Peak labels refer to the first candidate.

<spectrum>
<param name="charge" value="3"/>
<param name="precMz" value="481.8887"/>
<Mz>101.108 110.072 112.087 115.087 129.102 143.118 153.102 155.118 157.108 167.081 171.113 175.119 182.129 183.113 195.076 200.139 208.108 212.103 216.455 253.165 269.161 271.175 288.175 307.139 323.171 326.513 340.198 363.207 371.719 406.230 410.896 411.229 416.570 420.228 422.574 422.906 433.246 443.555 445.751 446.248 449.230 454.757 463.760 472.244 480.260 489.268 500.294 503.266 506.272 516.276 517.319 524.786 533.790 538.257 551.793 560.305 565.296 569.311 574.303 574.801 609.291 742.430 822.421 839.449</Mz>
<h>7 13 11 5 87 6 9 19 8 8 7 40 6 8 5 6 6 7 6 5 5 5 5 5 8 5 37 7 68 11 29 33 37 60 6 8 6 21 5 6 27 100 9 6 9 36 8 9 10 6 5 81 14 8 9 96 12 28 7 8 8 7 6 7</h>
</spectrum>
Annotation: 175.12 = y1 | 517.32 = y4 | 742.43 = y6 | 371.72 = y6++ | 200.14 = b2 | 271.18 = b3 | 157.11 = y1-H2O | 500.29 = y4-NH3 | 363.21 = y6-NH3++ | 406.23 = y7-H3PO4++ | 454.76 = y8-H3PO4++ | 538.26 = y9-H3PO4++ | 609.29 = y11-H3PO4++ | 182.13 = b2-H2O | 183.11 = b2-NH3 | 253.17 = b3-H2O | 340.20 = b4-H3PO4 | 101.11 = a1 | 449.23 = precursor-H3PO4+++ | 112.09 = imm R-NH3
Candidates, best first:
1. KAAS[Phospho]PS[Phospho]PQSVRR	near certain
Precursor error: +0.7 ppm; Explained intensity: 33%

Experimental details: The sample originates from Homo sapiens. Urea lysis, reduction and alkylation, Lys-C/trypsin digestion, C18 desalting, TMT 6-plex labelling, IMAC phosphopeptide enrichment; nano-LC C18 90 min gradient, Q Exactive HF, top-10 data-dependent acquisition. Sample conditions: material: cultured cells (cell line). What were the spectra measured on? Q Exactive HF.